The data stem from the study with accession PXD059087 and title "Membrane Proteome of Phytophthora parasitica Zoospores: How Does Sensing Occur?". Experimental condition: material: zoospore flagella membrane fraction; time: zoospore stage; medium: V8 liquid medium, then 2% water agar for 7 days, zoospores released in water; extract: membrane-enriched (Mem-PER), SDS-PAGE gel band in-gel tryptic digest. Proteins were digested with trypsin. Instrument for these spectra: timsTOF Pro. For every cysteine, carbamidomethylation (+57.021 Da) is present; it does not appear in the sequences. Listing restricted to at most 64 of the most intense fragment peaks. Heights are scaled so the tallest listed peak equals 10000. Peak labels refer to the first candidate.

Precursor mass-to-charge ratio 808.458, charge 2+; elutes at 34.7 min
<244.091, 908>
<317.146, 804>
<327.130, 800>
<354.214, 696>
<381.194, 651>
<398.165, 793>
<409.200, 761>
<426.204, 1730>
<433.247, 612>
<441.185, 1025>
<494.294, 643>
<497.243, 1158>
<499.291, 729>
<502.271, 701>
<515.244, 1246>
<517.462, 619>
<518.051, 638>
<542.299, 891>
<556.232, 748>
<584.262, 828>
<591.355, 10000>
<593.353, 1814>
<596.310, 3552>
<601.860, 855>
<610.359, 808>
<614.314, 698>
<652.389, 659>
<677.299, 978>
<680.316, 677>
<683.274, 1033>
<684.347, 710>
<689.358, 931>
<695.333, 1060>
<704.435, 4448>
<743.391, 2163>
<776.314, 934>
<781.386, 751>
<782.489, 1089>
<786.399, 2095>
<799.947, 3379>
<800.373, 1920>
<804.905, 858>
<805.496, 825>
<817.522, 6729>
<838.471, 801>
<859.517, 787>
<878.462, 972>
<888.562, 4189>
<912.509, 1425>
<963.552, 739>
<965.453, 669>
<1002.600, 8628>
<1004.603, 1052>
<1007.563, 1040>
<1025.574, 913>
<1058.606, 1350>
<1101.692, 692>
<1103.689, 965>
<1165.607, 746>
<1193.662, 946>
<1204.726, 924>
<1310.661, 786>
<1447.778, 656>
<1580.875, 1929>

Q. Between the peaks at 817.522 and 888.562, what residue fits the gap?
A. The gap amounts to 71.040; the matching residue is alanine (A) at residue mass 71.037.

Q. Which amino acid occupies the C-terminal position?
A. Lysine (K).

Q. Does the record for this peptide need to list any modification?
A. No reportable modification.

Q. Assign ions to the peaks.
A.
y4 494.294
y5 591.355
y6 704.435
y7 817.522
y8 888.562
y9 1002.600
y11²⁺ 601.860
b6 515.244
b7 614.314
b11 1025.574
b13 1193.662
y11-NH3²⁺ 593.353
b6-H2O 497.243
b7-H2O 596.310
b9-H2O 781.386
b11-H2O 1007.563
precursor-NH3²⁺ 799.947
internal-GDA 244.091

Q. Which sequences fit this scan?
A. AVGDATVNALIPAYIK
Reliability: almost certain
Could also be: none in contention

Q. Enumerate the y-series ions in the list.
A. y4, y5, y6, y7, y8, y9 and y11.

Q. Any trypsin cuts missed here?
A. Missed sites: 0.

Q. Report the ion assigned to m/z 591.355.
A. m/z 591.355: y5, the last 5 residues (PAYIK), charge 1+.

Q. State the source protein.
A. EF-hand domain-containing protein (L917_06380, W2LGU1), residues 60 to 75 (not unique: other genes encoding it, 2).